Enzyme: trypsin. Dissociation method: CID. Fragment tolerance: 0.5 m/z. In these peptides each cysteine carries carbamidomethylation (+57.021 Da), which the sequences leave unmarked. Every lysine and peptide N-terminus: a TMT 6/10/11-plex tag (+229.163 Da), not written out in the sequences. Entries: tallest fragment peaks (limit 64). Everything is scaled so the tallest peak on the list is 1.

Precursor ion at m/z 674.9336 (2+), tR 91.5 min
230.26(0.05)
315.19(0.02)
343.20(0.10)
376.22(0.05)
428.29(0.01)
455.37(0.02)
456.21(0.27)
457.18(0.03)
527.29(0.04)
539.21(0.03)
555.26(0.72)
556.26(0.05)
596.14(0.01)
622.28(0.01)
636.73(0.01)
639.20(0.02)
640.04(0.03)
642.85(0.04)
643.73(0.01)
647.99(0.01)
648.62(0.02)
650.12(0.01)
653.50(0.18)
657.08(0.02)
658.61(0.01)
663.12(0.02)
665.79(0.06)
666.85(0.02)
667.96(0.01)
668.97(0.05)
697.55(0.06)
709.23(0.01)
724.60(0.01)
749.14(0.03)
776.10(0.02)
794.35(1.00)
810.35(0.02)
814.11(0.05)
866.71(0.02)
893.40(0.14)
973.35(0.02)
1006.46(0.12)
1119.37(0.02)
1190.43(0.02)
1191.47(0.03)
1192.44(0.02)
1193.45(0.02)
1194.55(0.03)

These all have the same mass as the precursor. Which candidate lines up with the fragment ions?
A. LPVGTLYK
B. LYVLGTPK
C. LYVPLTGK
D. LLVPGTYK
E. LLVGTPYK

Final answer: D, LLVPGTYK.

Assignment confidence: 99%
Explained peaks: 315.19 is a1, 343.20 is b1, 376.22 is y1, 456.21 is b2, 457.18 is b2 13C, 527.29 is a3, 539.21 is y2, 555.26 is b3, 556.26 is b3 13C, 665.79 is p-H2O++, 794.35 is y5, 893.40 is y6, 1006.46 is y7